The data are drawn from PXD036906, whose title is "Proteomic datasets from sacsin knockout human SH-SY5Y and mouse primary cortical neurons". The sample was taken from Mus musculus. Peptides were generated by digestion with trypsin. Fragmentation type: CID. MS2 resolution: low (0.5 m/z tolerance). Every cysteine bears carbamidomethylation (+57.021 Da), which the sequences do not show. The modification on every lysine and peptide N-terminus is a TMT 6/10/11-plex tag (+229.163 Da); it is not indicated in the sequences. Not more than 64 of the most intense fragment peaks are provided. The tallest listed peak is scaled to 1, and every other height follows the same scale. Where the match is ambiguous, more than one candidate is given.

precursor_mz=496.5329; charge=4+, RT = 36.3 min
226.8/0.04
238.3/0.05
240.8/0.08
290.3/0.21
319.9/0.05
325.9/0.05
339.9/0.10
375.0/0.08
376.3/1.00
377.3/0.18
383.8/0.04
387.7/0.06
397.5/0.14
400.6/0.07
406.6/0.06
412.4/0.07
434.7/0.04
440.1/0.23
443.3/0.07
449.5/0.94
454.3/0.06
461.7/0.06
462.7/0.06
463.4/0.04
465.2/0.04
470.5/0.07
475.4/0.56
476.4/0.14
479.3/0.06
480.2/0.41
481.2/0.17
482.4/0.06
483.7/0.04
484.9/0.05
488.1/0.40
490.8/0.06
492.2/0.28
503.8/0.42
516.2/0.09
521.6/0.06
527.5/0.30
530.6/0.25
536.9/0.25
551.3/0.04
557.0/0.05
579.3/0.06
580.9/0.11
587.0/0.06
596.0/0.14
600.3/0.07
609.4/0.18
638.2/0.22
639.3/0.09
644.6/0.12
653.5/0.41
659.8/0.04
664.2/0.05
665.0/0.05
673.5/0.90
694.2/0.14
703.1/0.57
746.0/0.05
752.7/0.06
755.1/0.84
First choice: IHVVDEHTGQYVK, 99%
Formula: C84[13C]8H145N21[15N]2O25
Theoretical neutral mass: 1982.0991 Da
Share of listed intensity explained: 72%
Bond coverage: 10 of 12
Source protein: Jouberin (Ahi1, Q8K3E5)
Measured neutral mass: 1982.102 Da
Peak labels:
mz,ion
240.8,b2++
290.3,b3++
339.9,b4++
376.3,y1
377.3,y1 iso1
397.5,b5++ or y8+++
449.5,b10+++
461.7,b6++
475.4,y2
476.4,y2 iso1
480.2,b2
481.2,b2 iso1
492.2,parent-H2O++++
503.8,b11+++
536.9,b12+++
579.3,b3
580.9,b8++
596.0,y8++
609.4,b9++
638.2,y3
639.3,y3 iso1
653.5,y9++
673.5,b10++
703.1,y10++
755.1,b11++